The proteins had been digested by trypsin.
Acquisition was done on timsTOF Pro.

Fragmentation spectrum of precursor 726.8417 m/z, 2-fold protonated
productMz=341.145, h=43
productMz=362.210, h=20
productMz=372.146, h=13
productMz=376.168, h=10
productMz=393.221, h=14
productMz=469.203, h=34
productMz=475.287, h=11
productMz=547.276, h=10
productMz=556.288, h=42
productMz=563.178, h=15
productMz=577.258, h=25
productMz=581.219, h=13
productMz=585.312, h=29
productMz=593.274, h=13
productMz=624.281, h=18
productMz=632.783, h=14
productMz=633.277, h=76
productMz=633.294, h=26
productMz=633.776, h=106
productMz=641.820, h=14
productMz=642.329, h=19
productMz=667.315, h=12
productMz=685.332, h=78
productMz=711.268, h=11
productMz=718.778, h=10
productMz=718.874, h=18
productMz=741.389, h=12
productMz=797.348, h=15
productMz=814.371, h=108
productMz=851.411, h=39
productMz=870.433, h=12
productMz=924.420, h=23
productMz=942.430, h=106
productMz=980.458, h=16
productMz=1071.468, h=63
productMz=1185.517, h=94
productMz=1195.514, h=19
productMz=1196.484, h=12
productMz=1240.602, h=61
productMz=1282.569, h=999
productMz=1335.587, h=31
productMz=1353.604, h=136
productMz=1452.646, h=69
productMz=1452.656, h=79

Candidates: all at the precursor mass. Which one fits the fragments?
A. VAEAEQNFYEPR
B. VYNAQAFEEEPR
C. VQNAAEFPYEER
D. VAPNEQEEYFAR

D: VAPNEQEEYFAR.

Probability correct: 99%
Peak identities: 393.221 (y3) | 556.288 (y4) | 685.332 (y5) | 814.371 (y6) | 942.430 (y7) | 1071.468 (y8) | 1185.517 (y9) | 1282.569 (y10) | 1353.604 (y11) | 667.315 (y5-H2O) | 797.348 (y6-NH3) | 924.420 (y7-H2O) | 632.783 (y10-H2O²⁺) | 633.277 (y10-NH3²⁺) | 1335.587 (y11-H2O) | 341.145 (int(PNE)) | 469.203 (int(PNEQ)) | 633.776 (y10-NH3²⁺ 13C)